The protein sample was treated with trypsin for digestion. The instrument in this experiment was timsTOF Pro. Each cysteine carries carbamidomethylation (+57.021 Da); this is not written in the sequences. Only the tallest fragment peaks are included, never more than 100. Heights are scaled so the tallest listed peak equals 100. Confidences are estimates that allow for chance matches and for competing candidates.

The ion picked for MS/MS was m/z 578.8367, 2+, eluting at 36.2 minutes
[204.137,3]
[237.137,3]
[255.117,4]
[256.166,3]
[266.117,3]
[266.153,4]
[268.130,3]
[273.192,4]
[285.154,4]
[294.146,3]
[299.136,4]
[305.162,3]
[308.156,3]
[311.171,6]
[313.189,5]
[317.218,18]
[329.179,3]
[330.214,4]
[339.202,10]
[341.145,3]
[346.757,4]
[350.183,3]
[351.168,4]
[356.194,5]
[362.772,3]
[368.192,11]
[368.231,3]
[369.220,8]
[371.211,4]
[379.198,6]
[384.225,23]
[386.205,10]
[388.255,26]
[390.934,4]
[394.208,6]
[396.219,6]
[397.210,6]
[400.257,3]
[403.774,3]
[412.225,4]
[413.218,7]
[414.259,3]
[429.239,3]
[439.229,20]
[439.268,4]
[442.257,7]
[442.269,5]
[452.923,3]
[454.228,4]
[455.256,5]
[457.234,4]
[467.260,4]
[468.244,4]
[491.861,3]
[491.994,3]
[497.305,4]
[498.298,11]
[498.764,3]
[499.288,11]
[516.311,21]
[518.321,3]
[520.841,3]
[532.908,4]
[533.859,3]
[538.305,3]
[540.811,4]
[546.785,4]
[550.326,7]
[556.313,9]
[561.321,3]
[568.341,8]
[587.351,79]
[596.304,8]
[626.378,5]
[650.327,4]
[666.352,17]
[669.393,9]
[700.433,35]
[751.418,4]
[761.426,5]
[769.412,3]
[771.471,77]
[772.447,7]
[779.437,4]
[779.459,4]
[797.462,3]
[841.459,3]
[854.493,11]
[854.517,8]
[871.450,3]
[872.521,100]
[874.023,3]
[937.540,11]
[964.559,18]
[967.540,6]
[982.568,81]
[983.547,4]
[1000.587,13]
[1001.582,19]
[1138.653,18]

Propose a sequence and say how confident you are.
1. GVQTALAQALGK (99%)

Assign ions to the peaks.
204.14 -> y2, 256.17 -> internal ALA, 268.13 -> b3-17, 285.15 -> b3, 311.17 -> internal VQT-18, 313.19 -> internal LAQ, 317.22 -> y3, 329.18 -> internal VQT, 368.19 -> b4-18, 384.23 -> internal ALAQ, 386.21 -> b4, 388.26 -> y4, 439.23 -> b5-18, 457.23 -> b5, 499.29 -> y5-17, 516.31 -> y5, 550.33 -> y11^2, 587.35 -> y6, 700.43 -> y7, 751.42 -> b8-18, 769.41 -> b8, 771.47 -> y8, 854.52 -> y9-18, 872.52 -> y9, 982.57 -> y10-18, 983.55 -> y10-17, 1000.59 -> y10

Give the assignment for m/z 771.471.
That peak, m/z 771.471, is y8: the last 8 residues (ALAQALGK), charge 1+.

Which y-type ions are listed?
y2, y3, y4, y5, y6, y7, y8, y9, y10 and y11.